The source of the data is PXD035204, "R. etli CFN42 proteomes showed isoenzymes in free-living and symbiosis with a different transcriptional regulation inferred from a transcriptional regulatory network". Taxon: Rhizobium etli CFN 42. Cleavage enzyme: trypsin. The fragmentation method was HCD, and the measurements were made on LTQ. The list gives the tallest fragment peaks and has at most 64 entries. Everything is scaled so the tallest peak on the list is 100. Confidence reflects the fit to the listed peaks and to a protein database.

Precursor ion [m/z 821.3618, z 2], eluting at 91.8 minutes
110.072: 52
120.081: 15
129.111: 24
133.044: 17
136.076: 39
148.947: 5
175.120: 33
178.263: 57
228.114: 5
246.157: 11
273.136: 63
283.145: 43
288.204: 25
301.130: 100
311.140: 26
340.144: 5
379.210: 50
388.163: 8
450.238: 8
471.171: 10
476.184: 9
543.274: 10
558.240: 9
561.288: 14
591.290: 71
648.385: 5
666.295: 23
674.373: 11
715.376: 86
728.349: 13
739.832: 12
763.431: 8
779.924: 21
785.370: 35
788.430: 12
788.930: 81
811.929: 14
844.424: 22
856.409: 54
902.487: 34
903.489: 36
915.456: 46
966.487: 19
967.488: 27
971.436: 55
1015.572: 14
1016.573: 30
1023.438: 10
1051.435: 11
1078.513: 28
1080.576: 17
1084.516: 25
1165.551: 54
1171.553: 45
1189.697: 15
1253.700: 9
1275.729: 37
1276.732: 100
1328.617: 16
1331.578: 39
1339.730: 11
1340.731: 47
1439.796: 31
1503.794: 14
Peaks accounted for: 175.12 y1 | 379.21 y3 | 591.29 y5 | 728.35 y6 | 785.37 y7 | 856.41 y8 | 971.44 y9 | 1084.52 y10 | 1171.55 y11 | 1331.58 y12 | 666.30 y12²⁺ | 739.83 y13²⁺ | 311.14 b2 | 471.17 b3 | 1051.44 b9 | 283.15 a2 | 1023.44 a9 | 476.18 internal C[Carbamidomethyl]SLD | 110.07 imm. H | 120.08 imm. F | 133.04 imm. C(cam) | 136.08 imm. Y
Suggested sequence: YFC[Carbamidomethyl]SLDAGHPDGFR, probability 99%
Monoisotopic mass: 1640.7042 Da | Matched intensity: 37% | Bond coverage: 11 of 13 | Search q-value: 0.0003 | Protein: Gluconolactonase protein (RHE_CH03704, Q2K3X7) | Taxon: Rhizobium etli | Measured neutral mass: 1640.709 Da | Residues the ladder does not order: P10-D11, G12-F13